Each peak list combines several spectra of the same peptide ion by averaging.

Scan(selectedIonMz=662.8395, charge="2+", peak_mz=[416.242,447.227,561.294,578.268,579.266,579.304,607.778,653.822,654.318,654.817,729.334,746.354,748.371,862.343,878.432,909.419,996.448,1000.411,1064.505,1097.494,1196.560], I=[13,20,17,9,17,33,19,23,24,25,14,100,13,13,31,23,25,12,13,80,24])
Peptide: KVTSYPAMWNK
Posterior probability: 0.99
Intensity explained: 87%
Stretches of unproven order: P6-A7, N10-K11
Interpreted peaks:
447.227: y3 +WNK
578.268: y4 +M
746.354: y6 +PA
909.419: y7 +Y
996.448: y8 +S
1097.494: y9 +T
1196.560: y10 +V
416.242: b4
579.304: b5 +Y
878.432: b8 +PAM
1064.505: b9 +W
729.334: y6-NH3
561.294: b5-H2O
653.822: precursor-H2O++
654.318: precursor-NH3++
654.817: precursor-NH3++ isotope

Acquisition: The sample material stems from Zea mays. The method of fragmentation was CID.